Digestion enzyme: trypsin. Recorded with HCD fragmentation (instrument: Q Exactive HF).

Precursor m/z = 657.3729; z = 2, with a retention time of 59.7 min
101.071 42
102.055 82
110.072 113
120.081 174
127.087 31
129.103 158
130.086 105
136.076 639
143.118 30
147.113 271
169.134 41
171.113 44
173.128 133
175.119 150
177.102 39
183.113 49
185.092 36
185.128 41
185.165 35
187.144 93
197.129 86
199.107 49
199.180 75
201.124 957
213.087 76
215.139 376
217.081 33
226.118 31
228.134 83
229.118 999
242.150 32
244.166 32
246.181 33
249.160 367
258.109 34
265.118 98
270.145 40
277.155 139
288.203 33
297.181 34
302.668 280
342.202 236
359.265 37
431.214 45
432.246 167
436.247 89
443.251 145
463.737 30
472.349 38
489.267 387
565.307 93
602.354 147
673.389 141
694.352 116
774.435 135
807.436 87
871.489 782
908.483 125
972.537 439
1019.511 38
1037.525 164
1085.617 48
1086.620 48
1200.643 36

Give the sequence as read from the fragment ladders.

Taking the precursor at m/z 657.3729 with its charge of 2+, we get a neutral mass of 1312.731 Da.

y series | from C-terminus | start H2O + H+ (19.018):
y1 147.113: +128.095 = K
y(n) 432.246: +285.133 = a gap, perhaps E + R, or V + W
y(n) 489.267: +57.021 = G
y(n) 602.354: +113.087 = L/I
y(n) 673.389: +71.035 = A
y(n) 774.435: +101.046 = T
y(n) 871.489: +97.054 = P
y(n) 972.537: +101.048 = T
y(n) 1085.617: +113.080 = L/I
Spacing between the final y ion and MH+: 228.12 = a gap, perhaps D + L/I, or E + V

Reading from the N-terminal end, the b series starts at a proton (1.007):
b2 229.118: +228.111 = a gap, perhaps D + L/I, or E + V, or M + P
b3 342.202: +113.084 = L/I
b4 443.251: +101.049 = T

Combined: <gap 228.111>LTPTALG<gap 285.133>K. These steps give only the mass of each gap. L = Leu or Ile.

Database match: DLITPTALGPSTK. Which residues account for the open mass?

Gap 228.111 -> DL (228.111)
Gap 285.133 -> PST (285.132)
Its calculated mass is 1312.724 Da, and the precursor gives 1312.731.

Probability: 0.99
Annotation: 229.118 (b2), 201.124 (a2), 871.489 (y9), 972.537 (y10), 489.267 (y5), 215.139 (internal IT), 147.113 (y1), 342.202 (b3), 432.246 (y4), 129.103 (y1-H2O), 602.354 (y6), 443.251 (b4), 673.389 (y7), 774.435 (y8), 130.086 (y1-NH3), 187.144 (internal IT-CO), 436.247 (y9++), 197.129 (internal IT-H2O), 199.107 (internal TP), 1085.617 (y11), 1086.620 (y11 isotope), 171.113 (internal LG), 185.128 (internal AL), 270.145 (internal PTA), 185.092 (internal PS), 242.150 (internal ALG), 143.118 (internal LG-CO)